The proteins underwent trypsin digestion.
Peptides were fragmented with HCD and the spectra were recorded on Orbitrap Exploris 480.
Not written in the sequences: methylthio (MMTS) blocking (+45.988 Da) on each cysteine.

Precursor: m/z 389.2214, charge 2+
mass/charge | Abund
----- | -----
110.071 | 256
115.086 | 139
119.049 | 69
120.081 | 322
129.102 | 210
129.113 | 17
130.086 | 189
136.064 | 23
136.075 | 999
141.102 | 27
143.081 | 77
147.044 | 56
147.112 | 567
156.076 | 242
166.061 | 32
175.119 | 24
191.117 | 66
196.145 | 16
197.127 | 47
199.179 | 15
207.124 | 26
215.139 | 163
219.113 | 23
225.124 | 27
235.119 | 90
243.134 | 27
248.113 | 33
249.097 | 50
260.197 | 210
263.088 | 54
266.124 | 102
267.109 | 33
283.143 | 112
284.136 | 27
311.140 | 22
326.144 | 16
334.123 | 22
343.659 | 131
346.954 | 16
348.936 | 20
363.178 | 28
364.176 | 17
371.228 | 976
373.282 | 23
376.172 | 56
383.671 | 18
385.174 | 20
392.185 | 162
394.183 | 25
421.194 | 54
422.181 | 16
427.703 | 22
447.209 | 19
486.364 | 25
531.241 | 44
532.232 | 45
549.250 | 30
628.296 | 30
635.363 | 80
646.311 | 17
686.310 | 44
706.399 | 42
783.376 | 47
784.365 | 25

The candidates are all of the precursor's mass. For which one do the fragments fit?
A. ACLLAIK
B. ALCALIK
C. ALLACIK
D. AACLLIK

D fits best. b and y ions matched: 5 for A, 5 for B, 3 for C and 7 for D.

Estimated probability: 0.99
Identified fragments:
a2: 115.086
y1-18: 129.102
y1-17: 130.086
b2: 143.081
y1: 147.112
y2: 260.197
ACL internal: 334.123
y3: 373.282
CLL internal: 376.172
ACLL internal: 447.209
y4: 486.364
y5: 635.363
y6: 706.399